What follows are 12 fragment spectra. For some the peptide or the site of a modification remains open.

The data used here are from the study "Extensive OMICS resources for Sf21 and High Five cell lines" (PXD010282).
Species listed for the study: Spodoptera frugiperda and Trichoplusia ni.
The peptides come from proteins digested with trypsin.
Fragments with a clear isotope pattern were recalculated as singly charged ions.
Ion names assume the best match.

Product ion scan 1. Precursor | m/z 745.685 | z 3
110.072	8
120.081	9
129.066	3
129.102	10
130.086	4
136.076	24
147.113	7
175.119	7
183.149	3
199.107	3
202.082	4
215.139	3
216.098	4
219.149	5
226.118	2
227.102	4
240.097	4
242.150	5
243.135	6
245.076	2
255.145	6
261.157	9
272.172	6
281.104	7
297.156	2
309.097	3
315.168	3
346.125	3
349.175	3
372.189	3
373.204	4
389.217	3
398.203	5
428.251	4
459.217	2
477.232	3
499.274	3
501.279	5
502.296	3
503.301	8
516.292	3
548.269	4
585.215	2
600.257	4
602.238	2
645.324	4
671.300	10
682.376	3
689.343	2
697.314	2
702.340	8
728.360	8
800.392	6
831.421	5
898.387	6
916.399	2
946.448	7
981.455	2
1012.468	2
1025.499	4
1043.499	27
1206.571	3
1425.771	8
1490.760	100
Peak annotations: [(129.102, "y1-H2O"), (130.086, "y1-NH3"), (136.076, "imm Y"), (147.113, "y1"), (240.097, "b2-NH3"), (242.150, "y4-H2O(2+)"), (297.156, "ISN-H2O internal"), (315.168, "ISN internal"), (346.125, "TDE internal"), (372.189, "ENK internal"), (373.204, "y3"), (428.251, "ISNI internal"), (459.217, "SENK internal"), (585.215, "b5-NH3"), (602.238, "b5"), (671.300, "PN[Deamidated]SENK internal"), (697.314, "b6-H2O"), (831.421, "y7"), (898.387, "b8-H2O"), (916.399, "b8"), (946.448, "y8"), (981.455, "y17-NH3(2+)"), (1043.499, "y9"), (1206.571, "y10")]
First choice: QQTDEISNIYPN[Deamidated]SENKPEK (90%)

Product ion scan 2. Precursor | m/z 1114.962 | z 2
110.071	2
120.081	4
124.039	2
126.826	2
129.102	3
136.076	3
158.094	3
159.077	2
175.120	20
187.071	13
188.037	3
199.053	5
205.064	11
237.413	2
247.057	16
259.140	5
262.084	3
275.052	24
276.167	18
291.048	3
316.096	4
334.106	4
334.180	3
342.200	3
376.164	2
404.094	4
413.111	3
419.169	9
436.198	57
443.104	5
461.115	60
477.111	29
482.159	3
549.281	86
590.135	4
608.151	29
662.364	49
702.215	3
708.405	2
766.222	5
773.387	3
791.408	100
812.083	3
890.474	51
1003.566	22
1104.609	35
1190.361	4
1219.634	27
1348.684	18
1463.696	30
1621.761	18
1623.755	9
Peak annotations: [(158.094, "y1-NH3"), (159.077, "GT internal"), (175.120, "y1"), (187.071, "EG internal"), (205.064, "GM[Oxidation] internal"), (247.057, "a2"), (259.140, "y2-NH3"), (262.084, "C[Carbamidomethyl]T internal"), (275.052, "b2"), (276.167, "y2"), (316.096, "EGM[Oxidation]-H2O internal"), (334.106, "EGM[Oxidation] internal"), (342.200, "LVE internal"), (404.094, "b3"), (419.169, "y3-NH3"), (436.198, "y3"), (443.104, "b4-H2O"), (461.115, "b4"), (549.281, "y4"), (590.135, "b5-H2O"), (608.151, "b5"), (662.364, "y5"), (766.222, "b7"), (791.408, "y6"), (890.474, "y7"), (1003.566, "y8"), (1104.609, "y9"), (1219.634, "y10"), (1348.684, "y11"), (1463.696, "y12"), (1621.761, "y14")]
First choice: C[Pyro-carbamidomethyl]MEGM[Oxidation]GTDEDTLVEILC[Carbamidomethyl]TR (75%); or none of these (25%)

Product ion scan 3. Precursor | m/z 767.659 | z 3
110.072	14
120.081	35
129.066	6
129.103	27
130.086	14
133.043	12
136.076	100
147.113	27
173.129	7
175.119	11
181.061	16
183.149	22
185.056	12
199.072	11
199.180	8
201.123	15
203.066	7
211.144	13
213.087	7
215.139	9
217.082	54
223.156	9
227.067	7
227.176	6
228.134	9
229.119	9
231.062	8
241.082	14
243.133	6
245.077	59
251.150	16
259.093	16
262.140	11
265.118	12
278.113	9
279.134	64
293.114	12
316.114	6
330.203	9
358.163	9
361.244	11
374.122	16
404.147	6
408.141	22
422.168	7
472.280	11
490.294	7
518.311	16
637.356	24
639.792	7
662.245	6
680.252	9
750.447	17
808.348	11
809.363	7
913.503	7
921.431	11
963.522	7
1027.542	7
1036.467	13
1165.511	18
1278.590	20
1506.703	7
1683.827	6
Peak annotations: [(129.103, "y1-H2O"), (130.086, "y1-NH3"), (133.043, "imm C(cam)"), (136.076, "imm Y"), (147.113, "y1"), (199.180, "IL-CO internal"), (201.123, "DI-CO internal"), (215.139, "LE-CO internal"), (217.082, "a2"), (227.067, "b2-H2O"), (227.176, "IL internal"), (229.119, "DI internal"), (241.082, "EE-H2O internal"), (243.133, "LE internal"), (245.077, "b2"), (259.093, "EE internal"), (262.140, "y2"), (265.118, "EY-CO internal"), (293.114, "EY internal"), (358.163, "EDI internal"), (374.122, "b3"), (408.141, "YED internal"), (422.168, "y3"), (639.792, "y10(2+)"), (662.245, "y5-H2O"), (680.252, "y5"), (808.348, "y6"), (809.363, "y13-H2O(2+)"), (921.431, "y7"), (1036.467, "y8"), (1165.511, "y9"), (1278.590, "y10"), (1506.703, "y12")]
First choice: DEEEYEDILEDIKEEC[Carbamidomethyl]N[Deamidated]K (99%)

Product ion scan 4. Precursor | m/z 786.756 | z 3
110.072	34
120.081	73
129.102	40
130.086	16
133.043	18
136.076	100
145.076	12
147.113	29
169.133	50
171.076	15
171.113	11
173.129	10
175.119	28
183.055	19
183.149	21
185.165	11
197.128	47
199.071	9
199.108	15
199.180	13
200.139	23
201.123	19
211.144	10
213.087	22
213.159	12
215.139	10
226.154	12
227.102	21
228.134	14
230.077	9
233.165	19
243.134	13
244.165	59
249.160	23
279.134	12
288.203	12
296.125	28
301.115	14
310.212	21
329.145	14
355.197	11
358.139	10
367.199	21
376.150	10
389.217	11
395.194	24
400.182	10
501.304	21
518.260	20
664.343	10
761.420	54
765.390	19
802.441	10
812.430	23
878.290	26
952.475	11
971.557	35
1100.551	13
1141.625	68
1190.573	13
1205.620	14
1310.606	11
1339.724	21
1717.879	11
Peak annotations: [(129.102, "y1-H2O"), (130.086, "y1-NH3"), (136.076, "imm Y"), (147.113, "y1"), (199.071, "b2-H2O"), (226.154, "y2-H2O"), (244.165, "y2"), (296.125, "b3-H2O"), (301.115, "AND internal"), (310.212, "PVI internal"), (329.145, "NDV internal"), (355.197, "y3-H2O"), (389.217, "PYK internal"), (395.194, "b4-H2O"), (400.182, "ANDV internal"), (501.304, "y4"), (518.260, "PYKE internal"), (761.420, "y6"), (971.557, "y8"), (1141.625, "y10-CH4SO"), (1205.620, "y10"), (1717.879, "y15")]
First choice: ESPVIIANDVLSM[Oxidation]PIPYKEPK selected as M+2 (90%)

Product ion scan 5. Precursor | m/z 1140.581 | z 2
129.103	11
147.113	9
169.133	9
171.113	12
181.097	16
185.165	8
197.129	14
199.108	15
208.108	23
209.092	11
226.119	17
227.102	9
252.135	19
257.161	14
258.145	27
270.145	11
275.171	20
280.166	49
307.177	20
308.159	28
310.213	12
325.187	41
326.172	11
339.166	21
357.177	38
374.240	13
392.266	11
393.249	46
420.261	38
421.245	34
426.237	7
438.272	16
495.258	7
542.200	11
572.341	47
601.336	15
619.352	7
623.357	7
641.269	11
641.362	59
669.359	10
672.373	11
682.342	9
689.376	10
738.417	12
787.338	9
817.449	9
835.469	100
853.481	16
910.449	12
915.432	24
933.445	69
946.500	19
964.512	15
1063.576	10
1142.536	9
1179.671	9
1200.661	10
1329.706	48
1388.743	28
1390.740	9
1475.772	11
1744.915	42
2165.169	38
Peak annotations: [(129.103, "y1-H2O"), (147.113, "y1"), (169.133, "PV-CO internal"), (171.113, "PT-CO internal"), (181.097, "PT-H2O internal"), (197.129, "PV internal"), (199.108, "PT internal"), (208.108, "b2-H2O"), (209.092, "b2-NH3"), (226.119, "b2"), (227.102, "PE internal"), (252.135, "PTA-H2O internal"), (257.161, "y2-H2O"), (258.145, "y2-NH3"), (270.145, "PTA internal"), (275.171, "y2"), (307.177, "b3-H2O"), (308.159, "b3-NH3"), (310.213, "PVL internal"), (325.187, "b3"), (326.172, "PEV internal"), (357.177, "PTAS internal"), (374.240, "y3"), (420.261, "b4-H2O"), (421.245, "b4-NH3"), (426.237, "PTVQ internal"), (438.272, "b4"), (572.341, "y5"), (641.362, "y6-H3PO4"), (738.417, "y7-H3PO4"), (835.469, "y8-H3PO4"), (915.432, "y8-H2O"), (933.445, "y8"), (964.512, "y9-H3PO4"), (1063.576, "y10-H3PO4"), (1200.661, "b12-H2O"), (1329.706, "b13-H2O"), (1388.743, "y13-H3PO4"), (1475.772, "y14-H3PO4"), (1744.915, "y17-H3PO4")]
First choice: QPVLPTASPEVVEPPS[Phospho]PTVQK (99%)

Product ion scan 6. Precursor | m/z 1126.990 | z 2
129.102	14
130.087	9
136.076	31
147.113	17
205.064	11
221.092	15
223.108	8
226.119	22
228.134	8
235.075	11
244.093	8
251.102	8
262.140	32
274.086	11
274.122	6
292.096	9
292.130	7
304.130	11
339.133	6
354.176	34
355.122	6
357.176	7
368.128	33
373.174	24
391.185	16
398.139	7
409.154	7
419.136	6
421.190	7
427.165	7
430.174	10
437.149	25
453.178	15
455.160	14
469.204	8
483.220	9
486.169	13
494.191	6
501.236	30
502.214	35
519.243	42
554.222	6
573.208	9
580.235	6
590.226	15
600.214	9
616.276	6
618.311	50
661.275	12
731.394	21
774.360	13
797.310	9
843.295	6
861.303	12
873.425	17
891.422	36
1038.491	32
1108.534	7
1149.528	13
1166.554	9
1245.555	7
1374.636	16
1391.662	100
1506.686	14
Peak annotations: [(129.102, "y1-H2O"), (130.087, "y1-NH3"), (136.076, "imm Y"), (147.113, "y1"), (205.064, "GM[Oxidation] internal"), (221.092, "b2"), (223.108, "SY-CO internal"), (226.119, "PQ internal"), (228.134, "VQ internal"), (235.075, "M[Oxidation]S internal"), (244.093, "QD internal"), (251.102, "SY internal"), (262.140, "y2"), (274.086, "GM[Oxidation]S-H2O internal"), (274.122, "C[Carbamidomethyl]I internal"), (292.096, "GM[Oxidation]S internal"), (292.130, "YQ internal"), (304.130, "b3-CH4SO"), (354.176, "PQQ internal"), (357.176, "VQE internal"), (368.128, "b3"), (373.174, "y3-H2O"), (391.185, "y3"), (398.139, "M[Oxidation]SY internal"), (421.190, "FC[Carbamidomethyl]I internal"), (427.165, "a4"), (437.149, "b4-H2O"), (455.160, "b4"), (469.204, "QDPQ internal"), (494.191, "SYQD internal"), (502.214, "y4-NH3"), (519.243, "y4"), (554.222, "b5-CH4SO"), (600.214, "b5-H2O"), (618.311, "y5"), (661.275, "PQQFC[Carbamidomethyl] internal"), (731.394, "y6"), (774.360, "PQQFC[Carbamidomethyl]I internal"), (797.310, "b7-CH4SO"), (843.295, "b7-H2O"), (861.303, "b7"), (891.422, "y7"), (1038.491, "y8"), (1149.528, "y9-NH3"), (1166.554, "y9"), (1374.636, "y11-NH3"), (1391.662, "y11"), (1506.686, "y12")]
First choice: YGM[Oxidation]SYQDPQQFC[Carbamidomethyl]IVQEDK selected as M+1 (99%)

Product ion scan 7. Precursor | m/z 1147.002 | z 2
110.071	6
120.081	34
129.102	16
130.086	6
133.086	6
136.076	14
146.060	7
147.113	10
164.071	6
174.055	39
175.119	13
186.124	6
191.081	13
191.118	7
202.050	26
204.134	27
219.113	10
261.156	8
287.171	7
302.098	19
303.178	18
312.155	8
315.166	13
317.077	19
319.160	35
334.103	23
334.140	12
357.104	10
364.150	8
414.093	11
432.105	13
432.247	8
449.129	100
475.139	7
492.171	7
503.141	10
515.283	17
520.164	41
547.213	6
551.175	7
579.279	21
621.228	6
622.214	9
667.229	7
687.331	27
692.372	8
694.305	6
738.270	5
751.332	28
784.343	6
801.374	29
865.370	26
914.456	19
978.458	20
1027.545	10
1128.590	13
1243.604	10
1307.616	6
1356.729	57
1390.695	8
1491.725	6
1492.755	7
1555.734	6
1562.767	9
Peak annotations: [(120.081, "imm F"), (129.102, "y1-H2O"), (130.086, "y1-NH3"), (147.113, "y1"), (186.124, "y2-H2O"), (191.081, "a1"), (191.118, "AF-CO internal"), (204.134, "y2"), (219.113, "AF internal"), (302.098, "DDA internal"), (319.160, "y3"), (334.103, "b2"), (334.140, "DAF internal"), (364.150, "TFD internal"), (432.247, "y4"), (449.129, "b3"), (492.171, "a4"), (515.283, "y5-CH4SO"), (520.164, "b4"), (579.279, "y5"), (667.229, "b5"), (687.331, "y7-CH4SO"), (694.305, "y6"), (738.270, "b6"), (751.332, "y7"), (801.374, "y8-CH4SO"), (865.370, "y8"), (914.456, "y9-CH4SO"), (978.458, "y9"), (1027.545, "y10-CH4SO"), (1128.590, "y11-CH4SO"), (1307.616, "y12"), (1491.725, "y14-CH4SO"), (1555.734, "y14"), (1562.767, "y15-CH4SO")]
First choice: W[Dioxidation]DDAFATFDTLLNGDM[Oxidation]IDGK (90%)

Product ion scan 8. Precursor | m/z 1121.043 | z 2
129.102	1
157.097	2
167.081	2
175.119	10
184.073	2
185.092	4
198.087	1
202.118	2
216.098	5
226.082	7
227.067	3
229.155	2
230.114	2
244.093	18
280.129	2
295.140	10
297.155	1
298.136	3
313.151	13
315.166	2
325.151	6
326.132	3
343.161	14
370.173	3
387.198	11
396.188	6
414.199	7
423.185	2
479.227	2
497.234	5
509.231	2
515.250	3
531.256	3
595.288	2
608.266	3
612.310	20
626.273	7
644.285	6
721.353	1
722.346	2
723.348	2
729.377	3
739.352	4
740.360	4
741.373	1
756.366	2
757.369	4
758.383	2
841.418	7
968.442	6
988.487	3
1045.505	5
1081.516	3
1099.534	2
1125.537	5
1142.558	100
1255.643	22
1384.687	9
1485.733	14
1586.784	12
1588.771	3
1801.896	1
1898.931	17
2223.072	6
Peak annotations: [(157.097, "PS-CO internal"), (167.081, "PS-H2O internal"), (175.119, "y1"), (185.092, "PS internal"), (202.118, "QT-CO internal"), (216.098, "a2"), (226.082, "b2-H2O"), (227.067, "b2-NH3"), (230.114, "QT internal"), (244.093, "b2"), (295.140, "PSQ-H2O internal"), (313.151, "PSQ internal"), (315.166, "a3"), (325.151, "b3-H2O"), (326.132, "b3-NH3"), (343.161, "b3"), (370.173, "y3-NH3"), (387.198, "y3"), (414.199, "PSQT internal"), (423.185, "b4-NH3"), (509.231, "b5-H2O"), (531.256, "PGFTQ internal"), (595.288, "y5-NH3"), (612.310, "y5"), (644.285, "PSQTTE internal"), (723.348, "y6-NH3"), (841.418, "y7"), (968.442, "b9-H2O"), (988.487, "y8"), (1045.505, "y9"), (1081.516, "b10-H2O"), (1099.534, "b10"), (1125.537, "y10-NH3"), (1142.558, "y10"), (1255.643, "y11"), (1384.687, "y12"), (1485.733, "y13"), (1586.784, "y14"), (1898.931, "y17")]
First choice: QDVPSQTTELPGFTQPQPDR (99%)

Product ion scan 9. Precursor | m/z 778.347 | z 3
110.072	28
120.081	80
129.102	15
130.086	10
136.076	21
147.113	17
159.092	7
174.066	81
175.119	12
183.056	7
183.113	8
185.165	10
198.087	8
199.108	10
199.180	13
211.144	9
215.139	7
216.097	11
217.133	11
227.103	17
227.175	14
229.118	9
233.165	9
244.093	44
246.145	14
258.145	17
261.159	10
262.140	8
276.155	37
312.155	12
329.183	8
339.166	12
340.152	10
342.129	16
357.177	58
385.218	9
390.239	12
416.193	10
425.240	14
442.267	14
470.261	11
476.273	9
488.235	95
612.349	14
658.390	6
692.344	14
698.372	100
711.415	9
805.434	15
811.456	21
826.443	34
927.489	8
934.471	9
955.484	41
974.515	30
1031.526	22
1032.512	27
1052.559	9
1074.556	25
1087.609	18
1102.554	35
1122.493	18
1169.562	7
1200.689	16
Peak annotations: [(120.081, "imm F"), (129.102, "y1-H2O"), (130.086, "y1-NH3"), (147.113, "y1"), (159.092, "imm W"), (262.140, "y2"), (1122.493, "y9")]
First choice: ASM[Oxidation]DLANFTPFPDEW[Trp->Kynurenin]TVEDK (25%); or PEC[Carbamidomethyl]LM[Oxidation]STDC[Carbamidomethyl]PHNKAC[Carbamidomethyl]VRNK (10%); or none of these (65%)

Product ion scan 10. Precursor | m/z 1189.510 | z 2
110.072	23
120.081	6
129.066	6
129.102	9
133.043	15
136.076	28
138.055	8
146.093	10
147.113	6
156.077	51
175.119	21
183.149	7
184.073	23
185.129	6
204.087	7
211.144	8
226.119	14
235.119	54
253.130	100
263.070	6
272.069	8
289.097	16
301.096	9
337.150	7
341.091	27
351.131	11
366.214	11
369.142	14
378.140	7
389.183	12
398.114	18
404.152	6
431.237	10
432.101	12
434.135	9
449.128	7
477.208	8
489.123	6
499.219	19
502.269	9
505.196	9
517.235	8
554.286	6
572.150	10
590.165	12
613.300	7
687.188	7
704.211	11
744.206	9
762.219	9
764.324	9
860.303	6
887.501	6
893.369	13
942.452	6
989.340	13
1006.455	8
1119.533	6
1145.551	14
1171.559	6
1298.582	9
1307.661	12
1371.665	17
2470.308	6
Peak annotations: [(110.072, "imm H"), (133.043, "imm C(cam)"), (136.076, "imm Y"), (156.077, "y1"), (235.119, "y2-H2O"), (253.130, "y2"), (272.069, "b2-NH3"), (289.097, "b2"), (366.214, "y3"), (389.183, "PQY internal"), (432.101, "b3-NH3"), (434.135, "C[Carbamidomethyl]GTD internal"), (449.128, "b3"), (489.123, "b4-NH3"), (502.269, "PQYI internal"), (505.196, "IM[Oxidation]DE internal"), (590.165, "b5-NH3"), (704.211, "b6-H2O"), (762.219, "b7-NH3"), (860.303, "b8-H2O"), (989.340, "b9-H2O"), (1307.661, "y11-CH4SO"), (1371.665, "y11")]
First choice: QC[Carbamidomethyl]C[Carbamidomethyl]GTDGVEPQYIM[Oxidation]DEILPH (90%)

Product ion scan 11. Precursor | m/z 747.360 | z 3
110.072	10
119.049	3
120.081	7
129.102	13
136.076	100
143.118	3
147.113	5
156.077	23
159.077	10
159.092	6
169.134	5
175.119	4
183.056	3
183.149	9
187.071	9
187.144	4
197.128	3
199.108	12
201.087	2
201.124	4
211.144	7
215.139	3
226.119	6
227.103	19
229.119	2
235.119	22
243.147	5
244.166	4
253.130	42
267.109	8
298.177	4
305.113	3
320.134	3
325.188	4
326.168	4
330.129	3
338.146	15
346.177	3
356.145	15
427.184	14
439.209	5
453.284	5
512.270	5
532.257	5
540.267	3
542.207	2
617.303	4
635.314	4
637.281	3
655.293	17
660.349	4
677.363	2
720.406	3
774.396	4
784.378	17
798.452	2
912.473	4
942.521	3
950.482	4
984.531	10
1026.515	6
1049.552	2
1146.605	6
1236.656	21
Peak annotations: [(110.072, "imm H"), (120.081, "imm F"), (136.076, "imm Y"), (156.077, "y1"), (159.077, "a2"), (159.092, "imm W"), (183.149, "PI-CO internal"), (187.071, "b2"), (199.108, "PT internal"), (201.087, "EA internal"), (201.124, "LD-CO internal"), (211.144, "PI internal"), (227.103, "PE internal"), (229.119, "LD internal"), (235.119, "y2-H2O"), (243.147, "NK internal"), (253.130, "y2"), (325.188, "PIN internal"), (326.168, "LDP internal"), (330.129, "EEA internal"), (346.177, "PTF internal"), (356.145, "PEE internal"), (427.184, "PEEA internal"), (439.209, "y3"), (453.284, "PINK internal"), (532.257, "PTFW internal"), (540.267, "PEEAL internal"), (655.293, "PEEALD internal"), (784.378, "y6"), (912.473, "y7"), (1026.515, "y8"), (1236.656, "y10")]
First choice: DAYPEEALDPINKPTFWPH (90%)

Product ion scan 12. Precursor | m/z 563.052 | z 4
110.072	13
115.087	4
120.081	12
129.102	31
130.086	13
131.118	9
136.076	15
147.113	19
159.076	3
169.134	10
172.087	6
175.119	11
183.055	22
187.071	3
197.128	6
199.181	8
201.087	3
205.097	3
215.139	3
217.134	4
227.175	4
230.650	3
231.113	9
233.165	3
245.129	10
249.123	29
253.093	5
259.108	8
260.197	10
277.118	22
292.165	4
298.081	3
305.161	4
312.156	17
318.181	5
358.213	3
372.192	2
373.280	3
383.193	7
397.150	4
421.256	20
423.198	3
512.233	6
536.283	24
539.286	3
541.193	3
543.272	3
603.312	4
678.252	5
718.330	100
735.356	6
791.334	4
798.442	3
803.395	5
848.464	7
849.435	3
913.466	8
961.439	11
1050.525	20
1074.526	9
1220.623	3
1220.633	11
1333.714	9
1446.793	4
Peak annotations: [(110.072, "imm H"), (120.081, "imm F"), (129.102, "y1-H2O"), (130.086, "y1-NH3"), (136.076, "imm Y"), (147.113, "y1"), (260.197, "y2"), (292.165, "b2"), (312.156, "PVD internal"), (372.192, "b3-NH3"), (373.280, "y3"), (383.193, "PVDA internal"), (421.256, "LGLH internal"), (423.198, "GLHD internal"), (512.233, "PVDAE internal"), (541.193, "DYFD internal"), (603.312, "b5"), (798.442, "y6"), (803.395, "b7"), (913.466, "y7"), (1050.525, "y8"), (1220.633, "y10"), (1333.714, "y11"), (1446.793, "y12")]
First choice: YKPVDAELLGLHDYFDIIK (99%)